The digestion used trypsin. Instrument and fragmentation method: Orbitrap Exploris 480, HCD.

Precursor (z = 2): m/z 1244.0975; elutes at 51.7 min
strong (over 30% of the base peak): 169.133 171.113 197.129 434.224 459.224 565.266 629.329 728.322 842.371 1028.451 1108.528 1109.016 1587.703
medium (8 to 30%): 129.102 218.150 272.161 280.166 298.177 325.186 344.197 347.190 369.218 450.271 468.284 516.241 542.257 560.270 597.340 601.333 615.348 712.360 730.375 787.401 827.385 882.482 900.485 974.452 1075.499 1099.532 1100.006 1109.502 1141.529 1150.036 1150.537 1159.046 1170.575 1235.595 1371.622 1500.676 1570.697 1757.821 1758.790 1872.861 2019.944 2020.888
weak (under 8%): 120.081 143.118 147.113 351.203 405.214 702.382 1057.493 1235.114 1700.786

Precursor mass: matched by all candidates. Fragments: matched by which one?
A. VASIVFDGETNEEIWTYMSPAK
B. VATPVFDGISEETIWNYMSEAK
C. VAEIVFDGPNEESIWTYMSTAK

B, which is VATPVFDGISEETIWNYMSEAK.

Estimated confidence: 99%
Matched peaks:
m/z 147.113: y1
m/z 218.150: y2
m/z 347.190: y3
m/z 434.224: y4
m/z 565.266: y5
m/z 728.322: y6
m/z 842.371: y7
m/z 1028.451: y8
m/z 1141.529: y9
m/z 1371.622: y11
m/z 1500.676: y12
m/z 1587.703: y13
m/z 1700.786: y14
m/z 1757.821: y15
m/z 1872.861: y16
m/z 1108.528: y19^2
m/z 1159.046: y20^2
m/z 171.113: b2
m/z 272.161: b3
m/z 369.218: b4
m/z 468.284: b5
m/z 615.348: b6
m/z 730.375: b7
m/z 787.401: b8
m/z 900.485: b9
m/z 129.102: y1-H2O
m/z 1570.697: y13-NH3
m/z 1100.006: y19-NH3^2
m/z 1150.036: y20-H2O^2
m/z 1150.537: y20-NH3^2
m/z 351.203: b4-H2O
m/z 450.271: b5-H2O
m/z 597.340: b6-H2O
m/z 712.360: b7-H2O
m/z 882.482: b9-H2O
m/z 143.118: a2
m/z 702.382: a7
m/z 1235.595: prec-NH3^2
m/z 169.133: int(PV-CO)
m/z 197.129: int(PV)
m/z 280.166: int(TPV-H2O)
m/z 298.177: int(TPV)
m/z 344.197: int(PVF)
m/z 459.224: int(PVFD)
m/z 629.329: int(PVFDGI)
m/z 120.081: F immonium